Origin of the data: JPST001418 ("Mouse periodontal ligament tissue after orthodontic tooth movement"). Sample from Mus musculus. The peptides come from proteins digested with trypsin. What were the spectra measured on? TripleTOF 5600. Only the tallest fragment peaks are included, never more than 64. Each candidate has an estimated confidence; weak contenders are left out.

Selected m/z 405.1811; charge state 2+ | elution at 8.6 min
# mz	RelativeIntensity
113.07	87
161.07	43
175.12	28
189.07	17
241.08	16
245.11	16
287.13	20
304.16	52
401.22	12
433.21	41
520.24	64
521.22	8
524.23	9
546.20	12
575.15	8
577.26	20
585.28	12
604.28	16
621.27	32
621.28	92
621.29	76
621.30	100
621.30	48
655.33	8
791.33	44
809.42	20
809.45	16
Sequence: GMTSEER
Match probability: 99%
Formula: C30H52N10O14S
Monoisotopic mass: 808.3385 Da
Precursor error: +11.3 ppm
Explained intensity: 37%
Bond coverage: 5 of 6
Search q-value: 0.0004
Organism: Mus musculus
Observed mass: 808.348 Da
Peaks accounted for: y1 (175.12) | y2 (304.16) | y3 (433.21) | y4 (520.24) | y5 (621.29) | b2 (189.07) | y2-NH3 (287.13) | a2 (161.07)